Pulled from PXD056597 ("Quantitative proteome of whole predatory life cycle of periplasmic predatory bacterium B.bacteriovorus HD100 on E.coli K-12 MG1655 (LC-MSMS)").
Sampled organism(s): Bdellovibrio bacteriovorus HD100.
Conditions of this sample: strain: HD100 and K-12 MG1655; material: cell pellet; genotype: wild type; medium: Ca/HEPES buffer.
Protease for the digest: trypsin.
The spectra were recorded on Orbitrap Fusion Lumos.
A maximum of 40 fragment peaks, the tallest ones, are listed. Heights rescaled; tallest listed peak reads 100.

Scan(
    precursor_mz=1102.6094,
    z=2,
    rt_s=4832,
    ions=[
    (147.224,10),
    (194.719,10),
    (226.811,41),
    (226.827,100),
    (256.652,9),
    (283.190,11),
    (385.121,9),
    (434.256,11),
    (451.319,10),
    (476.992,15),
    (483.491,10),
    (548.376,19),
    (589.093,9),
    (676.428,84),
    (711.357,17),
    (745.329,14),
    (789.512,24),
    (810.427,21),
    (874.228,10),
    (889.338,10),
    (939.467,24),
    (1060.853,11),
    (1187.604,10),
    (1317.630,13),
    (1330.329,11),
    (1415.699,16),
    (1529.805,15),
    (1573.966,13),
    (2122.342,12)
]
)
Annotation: y1+ +K[TMTpro] 451.319, y4+ +PAG 676.428, y5+ +L 789.512, b1+ +[TMTpro]-E 434.256, b3+ +NY 711.357, b4+ +V 810.427, b5+ +E 939.467, b7+ +FT 1187.604, b9+ +EV 1415.699
Sequences that fit:
- [TMTpro]-ENYVEFTEVLPAGK[TMTpro] (99%)
PTMs: a TMTpro tag on the N-terminus and a TMTpro tag on K14
Chemical formula: C89[13C]14H160N18[15N]4O30
Theoretical neutral mass: 2203.2022 Da
Error: +0.9 ppm
Intensity explained: 38%
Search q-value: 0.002
From protein: Signal peptidase I (lepB, Q6MPK1)
Residues the ladder does not order: N2-Y3, F6-T7, E8-V9, P11-G13